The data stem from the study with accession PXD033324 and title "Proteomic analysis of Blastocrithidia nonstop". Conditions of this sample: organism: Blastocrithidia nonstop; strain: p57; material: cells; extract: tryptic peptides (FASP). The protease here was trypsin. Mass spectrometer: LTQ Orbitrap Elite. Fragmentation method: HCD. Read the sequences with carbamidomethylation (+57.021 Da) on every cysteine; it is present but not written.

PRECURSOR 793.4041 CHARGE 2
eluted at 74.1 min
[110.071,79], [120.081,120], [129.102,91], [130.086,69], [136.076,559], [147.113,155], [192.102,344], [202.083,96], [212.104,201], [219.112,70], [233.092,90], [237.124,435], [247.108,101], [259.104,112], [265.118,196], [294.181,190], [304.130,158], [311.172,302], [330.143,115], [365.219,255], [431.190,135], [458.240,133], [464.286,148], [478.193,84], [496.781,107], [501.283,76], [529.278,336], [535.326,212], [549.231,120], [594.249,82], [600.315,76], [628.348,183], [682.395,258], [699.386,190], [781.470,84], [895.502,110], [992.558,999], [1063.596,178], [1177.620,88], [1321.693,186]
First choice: YTGSNAPNVFAVAFK
Estimated probability: 0.99
Runners-up: none
Mods: none | Formula: C74H108N18O21 | Matched intensity: 83% | Cleavages seen: 11 of 14 | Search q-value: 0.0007 | Precursor neutral mass: 1584.794 Da
Marked peaks:
y1: 147.11
y2: 294.18
y3: 365.22
y4: 464.29
y5: 535.33
y6: 682.40
y7: 781.47
y8: 895.50
y9: 992.56
y9²⁺: 496.78
y10: 1063.60
y13: 1321.69
b2: 265.12
b6: 594.25
y1-H2O: 129.10
y1-NH3: 130.09
b2-H2O: 247.11
b3-H2O: 304.13
a2: 237.12
int. SN: 202.08
int. PN: 212.10
int. FA: 219.11
int. GSN: 259.10
int. PNV: 311.17
int. GSNA: 330.14
int. PNVF: 458.24
int. PNVFA: 529.28
int. PNVFAV: 628.35
F immonium: 120.08
Y immonium: 136.08